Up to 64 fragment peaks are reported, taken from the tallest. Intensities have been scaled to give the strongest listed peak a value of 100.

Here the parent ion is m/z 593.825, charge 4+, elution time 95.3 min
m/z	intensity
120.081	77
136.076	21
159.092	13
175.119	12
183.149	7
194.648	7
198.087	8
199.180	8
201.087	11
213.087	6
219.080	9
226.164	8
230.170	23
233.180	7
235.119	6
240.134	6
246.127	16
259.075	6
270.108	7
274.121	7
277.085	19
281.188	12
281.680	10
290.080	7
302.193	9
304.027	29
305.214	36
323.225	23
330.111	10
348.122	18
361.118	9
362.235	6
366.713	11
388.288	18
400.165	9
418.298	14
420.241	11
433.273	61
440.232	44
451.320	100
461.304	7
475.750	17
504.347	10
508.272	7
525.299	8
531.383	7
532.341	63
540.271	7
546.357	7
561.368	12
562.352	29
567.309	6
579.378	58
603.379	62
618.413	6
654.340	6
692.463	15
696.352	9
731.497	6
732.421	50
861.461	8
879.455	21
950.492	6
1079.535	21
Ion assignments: y1 +K(tmtpro) = 451.320; y1++ = 226.164; y2 +Q = 579.378; y3 +I = 692.463; b1 +(tmtpro)-Q = 433.273; b2 +V = 532.341; b3 +A = 603.379; b4 +E = 732.421; b5 +M(ox) = 879.455; b6 +A = 950.492; b7 +E = 1079.535; y2-H2O = 561.368; y2-NH3 = 562.352; y2-NH3++ = 281.680; a2 = 504.347; AE internal = 201.087; M(ox)A internal = 219.080; C(cam)I-CO internal = 246.127; EM(ox)-H2O internal = 259.075; C(cam)I internal = 274.121; EM(ox) internal = 277.085; EC(cam) internal = 290.080; AEM(ox)-H2O internal = 330.111; AEM(ox) internal = 348.122; AEC(cam) internal = 361.118; intact tag = 305.214
Peptide candidates:
1) (tmtpro)-QVAEM(ox)AEC(cam)IGSALIQK(tmtpro) (confidence 0.99)
Modified residues: a TMTpro tag on the N-terminus, oxidation on M5, carbamidomethylation on C8 and a TMTpro tag on K16 | Formula: C89[13C]14H176N22[15N]4O32S2 | Monoisotopic mass: 2371.2736 Da | Backbone bonds with an ion: 10 of 15 | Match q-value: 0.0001 | Source protein: Long-chain-fatty-acid--CoA ligase 1 (Acsl1, P18163) | Protein's organism: Rattus norvegicus | Precursor neutral mass: 2371.271 Da | Residues the ladder does not order: C8-L13

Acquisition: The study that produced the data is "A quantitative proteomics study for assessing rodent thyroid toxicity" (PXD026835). Origin (species): Rattus norvegicus. Sample details: strain: Wistar (RjHan:WI), male; material: liver; fraction: 2. Proteins were digested with trypsin. The fragmentation method was HCD, and the measurements were made on Q Exactive HF.